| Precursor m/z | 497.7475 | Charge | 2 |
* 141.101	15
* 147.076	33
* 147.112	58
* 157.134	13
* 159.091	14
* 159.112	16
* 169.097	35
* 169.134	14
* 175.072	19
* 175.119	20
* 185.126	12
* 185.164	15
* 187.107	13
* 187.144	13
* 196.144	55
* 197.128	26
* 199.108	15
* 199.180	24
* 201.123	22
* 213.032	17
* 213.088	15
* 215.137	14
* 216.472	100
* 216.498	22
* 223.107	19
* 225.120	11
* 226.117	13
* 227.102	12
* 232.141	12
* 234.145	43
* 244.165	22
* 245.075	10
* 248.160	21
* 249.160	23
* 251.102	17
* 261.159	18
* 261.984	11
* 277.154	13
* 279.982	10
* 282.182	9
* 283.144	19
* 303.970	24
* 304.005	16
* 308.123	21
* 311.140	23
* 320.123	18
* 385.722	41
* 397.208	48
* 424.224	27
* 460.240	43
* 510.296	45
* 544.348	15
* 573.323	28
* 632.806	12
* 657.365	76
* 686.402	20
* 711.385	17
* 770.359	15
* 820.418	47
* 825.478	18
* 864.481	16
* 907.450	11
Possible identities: {"SSYFLYSK": "99%"}
Mods: none | Elemental formula: C48H67N9O14 | Calculated mass: 993.4807 Da | Error: -0.3 ppm | Bonds covered: 7 of 7 | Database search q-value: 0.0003 | Protein: Ig-like domain-containing protein (A0A3Q1M3L6) | Location: 310-317 | Protein's organism: Bos taurus | Order not shown by the fragments: none
What each peak is: 657.365 [y5], 147.112 [y1], 397.208 [y3], 820.418 [y6], 510.296 [y4], 234.145 [y2], 147.076 [a2], 424.224 [internal-YFL], 175.072 [b2], 320.123 [b3-H2O], 907.450 [y7]

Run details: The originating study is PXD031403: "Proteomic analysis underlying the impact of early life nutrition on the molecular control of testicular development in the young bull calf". The sample was sourced from Bos taurus. Experimental condition: material: testes parenchyma. The peptides result from digestion with trypsin. Peptides were fragmented with HCD and the spectra were recorded on Q Exactive.